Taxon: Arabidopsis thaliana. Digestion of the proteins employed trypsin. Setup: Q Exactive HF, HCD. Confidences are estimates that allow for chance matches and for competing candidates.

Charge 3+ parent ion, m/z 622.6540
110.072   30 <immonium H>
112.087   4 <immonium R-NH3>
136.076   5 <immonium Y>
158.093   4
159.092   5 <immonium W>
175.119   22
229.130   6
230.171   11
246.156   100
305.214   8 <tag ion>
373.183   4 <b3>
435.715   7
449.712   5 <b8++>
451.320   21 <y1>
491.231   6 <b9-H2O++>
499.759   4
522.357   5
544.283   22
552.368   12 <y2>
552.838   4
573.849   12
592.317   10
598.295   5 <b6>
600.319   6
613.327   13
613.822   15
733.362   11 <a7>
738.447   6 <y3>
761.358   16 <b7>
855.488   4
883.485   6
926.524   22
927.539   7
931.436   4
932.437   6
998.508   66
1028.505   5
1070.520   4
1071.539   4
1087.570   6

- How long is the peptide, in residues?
  13 amino acid residues.

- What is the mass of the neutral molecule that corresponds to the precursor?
  1864.940 Da = 3 × (m/z − 1.00728).

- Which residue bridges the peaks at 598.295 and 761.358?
  Subtraction gives 163.063, which matches the residue mass of tyrosine (Y) (163.063).

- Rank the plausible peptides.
  TDRPGAYHTEWTK(tmtpro)
Reliability: confident, 99%